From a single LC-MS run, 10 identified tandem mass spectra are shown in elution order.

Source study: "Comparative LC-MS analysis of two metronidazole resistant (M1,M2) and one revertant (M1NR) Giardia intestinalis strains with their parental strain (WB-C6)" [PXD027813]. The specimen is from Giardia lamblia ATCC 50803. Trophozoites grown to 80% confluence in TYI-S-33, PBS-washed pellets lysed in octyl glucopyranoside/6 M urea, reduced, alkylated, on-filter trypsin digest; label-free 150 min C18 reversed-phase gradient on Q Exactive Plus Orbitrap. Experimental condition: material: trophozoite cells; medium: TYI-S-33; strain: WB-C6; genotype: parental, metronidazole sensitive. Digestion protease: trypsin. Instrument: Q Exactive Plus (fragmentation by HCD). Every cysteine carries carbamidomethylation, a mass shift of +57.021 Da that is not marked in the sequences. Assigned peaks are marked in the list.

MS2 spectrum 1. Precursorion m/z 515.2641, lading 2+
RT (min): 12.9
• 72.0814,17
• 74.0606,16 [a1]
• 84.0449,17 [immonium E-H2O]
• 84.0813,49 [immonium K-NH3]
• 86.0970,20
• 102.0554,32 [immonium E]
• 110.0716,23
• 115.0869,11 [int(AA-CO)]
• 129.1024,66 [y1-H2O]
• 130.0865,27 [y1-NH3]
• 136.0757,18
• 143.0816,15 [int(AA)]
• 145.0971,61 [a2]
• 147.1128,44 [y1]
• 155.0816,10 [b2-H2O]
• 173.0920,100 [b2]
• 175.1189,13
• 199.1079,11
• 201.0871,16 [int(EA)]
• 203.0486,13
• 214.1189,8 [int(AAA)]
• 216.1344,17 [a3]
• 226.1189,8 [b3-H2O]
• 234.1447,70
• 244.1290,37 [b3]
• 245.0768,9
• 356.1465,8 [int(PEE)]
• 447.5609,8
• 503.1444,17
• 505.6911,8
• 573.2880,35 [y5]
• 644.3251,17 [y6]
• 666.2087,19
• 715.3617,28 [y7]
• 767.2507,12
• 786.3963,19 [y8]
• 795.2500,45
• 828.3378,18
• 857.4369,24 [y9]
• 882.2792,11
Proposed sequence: TAAAAAPEEAK
Reliability: confident, 99%

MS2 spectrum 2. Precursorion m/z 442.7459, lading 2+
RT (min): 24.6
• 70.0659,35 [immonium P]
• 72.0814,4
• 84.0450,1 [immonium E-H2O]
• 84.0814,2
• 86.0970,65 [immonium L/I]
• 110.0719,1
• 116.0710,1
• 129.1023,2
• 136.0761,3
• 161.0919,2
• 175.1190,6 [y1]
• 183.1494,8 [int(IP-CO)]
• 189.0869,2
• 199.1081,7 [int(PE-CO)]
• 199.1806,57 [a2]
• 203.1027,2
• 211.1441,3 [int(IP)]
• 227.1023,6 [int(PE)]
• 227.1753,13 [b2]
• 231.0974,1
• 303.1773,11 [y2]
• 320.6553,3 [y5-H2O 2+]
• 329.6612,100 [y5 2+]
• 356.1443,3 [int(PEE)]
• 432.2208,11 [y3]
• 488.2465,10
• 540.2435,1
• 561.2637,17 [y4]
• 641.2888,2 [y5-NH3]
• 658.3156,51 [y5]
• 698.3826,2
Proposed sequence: LIPEEQR
Reliability: confident, 99%

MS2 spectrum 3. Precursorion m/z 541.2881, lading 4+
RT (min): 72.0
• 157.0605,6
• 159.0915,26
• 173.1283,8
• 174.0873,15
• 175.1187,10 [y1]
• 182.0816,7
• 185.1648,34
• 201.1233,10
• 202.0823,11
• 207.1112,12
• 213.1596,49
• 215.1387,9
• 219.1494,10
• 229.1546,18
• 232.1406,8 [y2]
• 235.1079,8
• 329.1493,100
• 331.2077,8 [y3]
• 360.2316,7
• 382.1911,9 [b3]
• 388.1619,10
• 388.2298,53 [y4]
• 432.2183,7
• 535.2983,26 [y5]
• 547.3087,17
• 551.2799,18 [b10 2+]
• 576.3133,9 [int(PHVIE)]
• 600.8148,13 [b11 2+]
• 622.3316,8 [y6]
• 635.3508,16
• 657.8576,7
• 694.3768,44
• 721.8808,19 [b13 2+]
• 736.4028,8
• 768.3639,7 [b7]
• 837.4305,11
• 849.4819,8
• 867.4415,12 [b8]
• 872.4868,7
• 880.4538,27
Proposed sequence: MLHGESIVPHVIEPSFGVGR selected as M+1
Reliability: confident, 99%

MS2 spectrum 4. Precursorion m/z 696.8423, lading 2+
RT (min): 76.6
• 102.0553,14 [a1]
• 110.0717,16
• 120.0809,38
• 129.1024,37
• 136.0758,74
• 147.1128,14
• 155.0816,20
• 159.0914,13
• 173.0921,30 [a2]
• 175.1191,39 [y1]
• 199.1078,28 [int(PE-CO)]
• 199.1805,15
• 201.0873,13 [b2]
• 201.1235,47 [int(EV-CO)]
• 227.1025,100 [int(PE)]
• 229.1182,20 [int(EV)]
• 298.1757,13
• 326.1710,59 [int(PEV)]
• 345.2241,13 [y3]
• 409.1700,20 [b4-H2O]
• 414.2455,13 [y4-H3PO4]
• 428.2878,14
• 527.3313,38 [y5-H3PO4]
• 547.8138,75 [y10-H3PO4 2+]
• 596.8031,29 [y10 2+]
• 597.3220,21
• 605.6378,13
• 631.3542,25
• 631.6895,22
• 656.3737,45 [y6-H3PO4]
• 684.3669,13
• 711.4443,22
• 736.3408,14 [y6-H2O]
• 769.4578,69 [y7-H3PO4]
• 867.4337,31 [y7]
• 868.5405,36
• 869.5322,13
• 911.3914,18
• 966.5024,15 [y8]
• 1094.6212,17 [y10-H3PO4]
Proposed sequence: EAPEVLELS(+79.97)VAR
Reliability: confident, 99%

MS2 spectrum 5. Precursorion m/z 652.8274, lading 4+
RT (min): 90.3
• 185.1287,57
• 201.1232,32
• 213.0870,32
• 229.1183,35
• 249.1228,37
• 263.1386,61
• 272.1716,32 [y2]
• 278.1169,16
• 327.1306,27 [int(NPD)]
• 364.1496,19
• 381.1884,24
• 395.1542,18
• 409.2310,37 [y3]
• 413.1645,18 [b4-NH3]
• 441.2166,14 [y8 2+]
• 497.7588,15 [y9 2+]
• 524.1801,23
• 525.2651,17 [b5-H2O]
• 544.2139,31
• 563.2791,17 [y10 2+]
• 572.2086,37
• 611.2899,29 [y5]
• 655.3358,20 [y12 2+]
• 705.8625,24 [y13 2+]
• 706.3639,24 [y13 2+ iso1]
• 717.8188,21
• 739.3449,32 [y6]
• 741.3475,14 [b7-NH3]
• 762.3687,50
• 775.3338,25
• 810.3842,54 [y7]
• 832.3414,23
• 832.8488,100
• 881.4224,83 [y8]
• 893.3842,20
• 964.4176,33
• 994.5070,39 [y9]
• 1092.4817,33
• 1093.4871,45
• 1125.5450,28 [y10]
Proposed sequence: QEATLTNPDNLTALMIAAQSDHPR selected as M+1
Reliability: fairly confident, 90%

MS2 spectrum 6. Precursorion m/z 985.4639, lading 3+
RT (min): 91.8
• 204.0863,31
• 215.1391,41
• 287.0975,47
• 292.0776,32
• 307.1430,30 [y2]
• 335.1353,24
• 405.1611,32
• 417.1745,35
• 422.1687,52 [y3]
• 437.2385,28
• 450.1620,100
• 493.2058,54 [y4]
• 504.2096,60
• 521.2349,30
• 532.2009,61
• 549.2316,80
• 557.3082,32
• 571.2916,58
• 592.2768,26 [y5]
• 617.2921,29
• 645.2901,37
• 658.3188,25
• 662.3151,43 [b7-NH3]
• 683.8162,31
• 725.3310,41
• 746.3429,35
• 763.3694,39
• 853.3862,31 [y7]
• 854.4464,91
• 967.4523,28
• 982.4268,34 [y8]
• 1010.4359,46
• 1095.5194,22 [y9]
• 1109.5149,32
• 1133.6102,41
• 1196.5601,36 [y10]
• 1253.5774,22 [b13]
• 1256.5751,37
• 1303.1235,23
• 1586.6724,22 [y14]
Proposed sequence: GHGLTVNEDGTTALGDSMTIENFVADCK selected as M+2
Reliability: fairly confident, 90%

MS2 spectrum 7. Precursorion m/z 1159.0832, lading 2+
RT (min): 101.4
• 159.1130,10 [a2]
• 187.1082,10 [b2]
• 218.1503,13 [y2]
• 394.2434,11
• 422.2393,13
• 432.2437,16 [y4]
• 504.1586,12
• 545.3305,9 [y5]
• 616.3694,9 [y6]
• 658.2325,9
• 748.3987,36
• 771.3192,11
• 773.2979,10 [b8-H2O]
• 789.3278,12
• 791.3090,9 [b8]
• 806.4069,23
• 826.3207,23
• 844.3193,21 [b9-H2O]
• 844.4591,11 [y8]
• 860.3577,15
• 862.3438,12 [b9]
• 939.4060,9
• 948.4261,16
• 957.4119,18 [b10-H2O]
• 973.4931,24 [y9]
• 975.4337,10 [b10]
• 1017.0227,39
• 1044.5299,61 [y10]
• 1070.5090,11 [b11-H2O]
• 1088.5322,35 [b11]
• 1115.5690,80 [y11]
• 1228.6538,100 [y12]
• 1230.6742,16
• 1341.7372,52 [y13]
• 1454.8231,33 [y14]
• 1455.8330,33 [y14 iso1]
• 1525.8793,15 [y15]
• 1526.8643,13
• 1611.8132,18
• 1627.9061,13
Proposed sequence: SVSDEGDTALILAAENNALDVAK selected as M+1
Reliability: confident, 99%

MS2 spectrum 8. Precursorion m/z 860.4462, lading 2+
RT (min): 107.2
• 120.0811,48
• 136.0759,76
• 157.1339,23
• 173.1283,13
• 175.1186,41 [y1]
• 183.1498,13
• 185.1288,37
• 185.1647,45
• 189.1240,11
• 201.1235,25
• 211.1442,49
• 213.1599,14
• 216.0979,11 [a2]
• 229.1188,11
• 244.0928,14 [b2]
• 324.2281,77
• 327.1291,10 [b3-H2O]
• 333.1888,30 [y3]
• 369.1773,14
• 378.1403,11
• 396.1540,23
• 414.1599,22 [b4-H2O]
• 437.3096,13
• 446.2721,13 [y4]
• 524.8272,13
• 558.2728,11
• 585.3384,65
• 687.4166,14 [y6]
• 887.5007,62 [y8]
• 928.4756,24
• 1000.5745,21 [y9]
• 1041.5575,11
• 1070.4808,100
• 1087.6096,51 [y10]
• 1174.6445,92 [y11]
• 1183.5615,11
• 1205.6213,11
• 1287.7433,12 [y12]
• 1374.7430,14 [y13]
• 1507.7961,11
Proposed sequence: ENTSLSSLAEQLLSAR selected as M+1
Reliability: fairly confident, 90%

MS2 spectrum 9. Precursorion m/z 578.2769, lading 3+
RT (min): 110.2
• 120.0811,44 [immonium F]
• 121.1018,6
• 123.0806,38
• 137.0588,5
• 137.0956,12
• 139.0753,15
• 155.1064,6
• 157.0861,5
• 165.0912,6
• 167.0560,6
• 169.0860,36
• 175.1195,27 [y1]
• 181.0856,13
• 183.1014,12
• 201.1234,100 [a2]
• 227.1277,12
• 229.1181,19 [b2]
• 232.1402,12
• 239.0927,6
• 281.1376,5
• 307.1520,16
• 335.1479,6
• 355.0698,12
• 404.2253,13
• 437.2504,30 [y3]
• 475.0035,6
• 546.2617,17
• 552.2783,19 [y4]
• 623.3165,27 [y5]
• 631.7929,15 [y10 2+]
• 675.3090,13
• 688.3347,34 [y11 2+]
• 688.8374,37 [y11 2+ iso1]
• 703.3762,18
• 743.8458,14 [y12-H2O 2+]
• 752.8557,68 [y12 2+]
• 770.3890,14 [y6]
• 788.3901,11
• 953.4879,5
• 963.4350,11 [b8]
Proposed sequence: DLELNLNEFADYVR with a sodium ion in place of a proton (+21.982 Da); the site is not settled
Reliability: fairly confident, 90%

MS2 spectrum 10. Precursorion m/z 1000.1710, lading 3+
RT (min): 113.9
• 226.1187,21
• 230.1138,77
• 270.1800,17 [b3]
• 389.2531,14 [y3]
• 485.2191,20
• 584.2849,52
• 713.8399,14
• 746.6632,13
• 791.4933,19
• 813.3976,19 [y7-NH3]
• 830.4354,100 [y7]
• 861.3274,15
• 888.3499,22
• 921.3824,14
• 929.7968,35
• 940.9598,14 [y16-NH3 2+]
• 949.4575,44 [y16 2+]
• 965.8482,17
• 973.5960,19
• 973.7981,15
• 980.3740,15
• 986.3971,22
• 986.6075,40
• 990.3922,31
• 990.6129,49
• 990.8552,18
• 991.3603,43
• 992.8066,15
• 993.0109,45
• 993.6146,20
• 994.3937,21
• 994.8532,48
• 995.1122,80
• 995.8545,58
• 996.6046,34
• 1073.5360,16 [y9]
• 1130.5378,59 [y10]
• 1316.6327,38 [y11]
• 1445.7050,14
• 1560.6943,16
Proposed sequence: GLVFIDEVNIPQINEWGDQPTNELTR selected as M+1
Reliability: fairly confident, 90%